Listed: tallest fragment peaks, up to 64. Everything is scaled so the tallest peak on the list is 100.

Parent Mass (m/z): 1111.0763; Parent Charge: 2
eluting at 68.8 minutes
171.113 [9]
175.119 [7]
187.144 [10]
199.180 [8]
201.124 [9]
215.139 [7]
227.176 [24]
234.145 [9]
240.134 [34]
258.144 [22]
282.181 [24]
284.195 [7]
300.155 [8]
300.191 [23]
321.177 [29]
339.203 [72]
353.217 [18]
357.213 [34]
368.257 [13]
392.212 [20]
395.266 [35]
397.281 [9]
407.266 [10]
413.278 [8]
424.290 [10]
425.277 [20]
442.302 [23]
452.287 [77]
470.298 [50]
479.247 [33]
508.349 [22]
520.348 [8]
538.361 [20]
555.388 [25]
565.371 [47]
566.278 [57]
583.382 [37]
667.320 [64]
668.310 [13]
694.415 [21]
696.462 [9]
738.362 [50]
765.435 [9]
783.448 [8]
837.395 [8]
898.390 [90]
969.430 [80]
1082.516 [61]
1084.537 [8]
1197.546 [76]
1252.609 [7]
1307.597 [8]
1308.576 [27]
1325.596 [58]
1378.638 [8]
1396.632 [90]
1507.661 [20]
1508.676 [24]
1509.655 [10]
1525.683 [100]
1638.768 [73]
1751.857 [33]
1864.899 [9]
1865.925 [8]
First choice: GLSVLLLEAQDLAC[+57.0215]ATSSASSK (0.99)
Calculated monoisotopic mass: 2220.1308 Da
Mass error: +3.3 ppm
Explained intensity: 84%
Measured neutral mass: 2220.138 Da
Interpreted peaks: 171.11 b(2)+; 199.18 int. LL-CO; 201.12 int. LS; 227.18 int. LL; 234.15 y(2)+; 240.13 b(3)-H2O+; 258.14 b(3)+; 282.18 int. LSV-H2O; 300.16 int. DLA; 300.19 int. LSV; 321.18 y(3)+; 339.20 b(4)-H2O+; 357.21 b(4)+; 392.21 y(4)+; 413.28 int. LSVL; 442.30 a(5)+; 452.29 b(5)-H2O+; 470.30 b(5)+; 479.25 y(5)+; 555.39 a(6)+; 565.37 b(6)-H2O+; 566.28 y(6)+; 583.38 b(6)+; 667.32 y(7)+; 696.46 b(7)+; 738.36 y(8)+; 898.39 y(9)+; 969.43 y(10)+; 1082.52 y(11)+; 1197.55 y(12)+; 1307.60 y(13)-H2O+; 1308.58 y(13)-NH3+; 1325.60 y(13)+; 1378.64 y(14)-H2O+; 1396.63 y(14)+; 1507.66 y(15)-H2O+; 1508.68 y(15)-H2O+ isotope; 1525.68 y(15)+; 1638.77 y(16)+; 1751.86 y(17)+

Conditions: Protease: trypsin. MS/MS on Q Exactive HF, fragmentation by HCD.